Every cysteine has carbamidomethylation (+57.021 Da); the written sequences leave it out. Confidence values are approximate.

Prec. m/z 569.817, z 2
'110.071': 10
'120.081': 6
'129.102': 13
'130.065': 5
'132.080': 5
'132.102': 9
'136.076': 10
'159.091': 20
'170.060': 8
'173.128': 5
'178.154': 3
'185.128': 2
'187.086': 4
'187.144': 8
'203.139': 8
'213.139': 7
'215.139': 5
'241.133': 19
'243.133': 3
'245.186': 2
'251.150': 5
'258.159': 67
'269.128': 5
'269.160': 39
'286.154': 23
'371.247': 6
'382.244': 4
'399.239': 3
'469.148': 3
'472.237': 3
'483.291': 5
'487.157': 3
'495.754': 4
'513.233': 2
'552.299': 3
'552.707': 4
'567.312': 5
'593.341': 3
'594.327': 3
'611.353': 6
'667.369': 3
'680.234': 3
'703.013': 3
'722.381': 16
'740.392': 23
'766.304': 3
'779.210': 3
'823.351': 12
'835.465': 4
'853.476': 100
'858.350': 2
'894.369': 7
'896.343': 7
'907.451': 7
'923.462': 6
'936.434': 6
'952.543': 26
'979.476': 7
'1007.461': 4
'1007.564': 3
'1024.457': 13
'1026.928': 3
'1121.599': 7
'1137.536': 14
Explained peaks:
- 110.071: imm. H
- 132.102: y1+
- 159.091: imm. W
- 187.144: internal TI-CO
- 215.139: internal TI
- 243.133: internal LE
- 251.150: y2-H2O+
- 258.159: a2+
- 269.160: y2+
- 286.154: b2+
- 371.247: a3+
- 382.244: y3+
- 399.239: b3+
- 472.237: internal LEQT
- 483.291: y4+
- 495.754: b8-NH3++
- 593.341: y5-H2O+
- 594.327: y5-NH3+
- 611.353: y5+
- 722.381: y6-H2O+
- 740.392: y6+
- 835.465: y7-H2O+
- 853.476: y7+
- 952.543: y8+
Proposed peptide: WVLEQTIHL 99%
PTMs: none
Calculated mass: 1137.6182 Da
Explained intensity: 62%
Measured neutral mass: 1137.619 Da
Order taken from the database: none

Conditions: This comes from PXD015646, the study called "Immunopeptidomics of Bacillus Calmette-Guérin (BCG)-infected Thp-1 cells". The study looks for mycobacterial peptides presented by HLA molecules on THP-1 macrophages infected with BCG, to find new tuberculosis vaccine antigens. HLA class I (W6/32) peptides were eluted from infected cells under several conditions (live or heat-killed BCG, with or without IFN-gamma plus anti-IL10, harvested at 1 or 7 days). Each sample was split into two HPLC fraction pools. Sample details: organism: Homo sapiens infected with Mycobacterium bovis BCG; strain: THP-1; material: macrophage-like cells (PMA-differentiated); treatment: infection with BCG-GFP; extract: HLA class I-bound peptides (W6/32 immunoprecipitation); fraction: pooled even HPLC fractions. Was there a digestion step? No, the peptides were measured without protease treatment. Instrument | Orbitrap Fusion Lumos.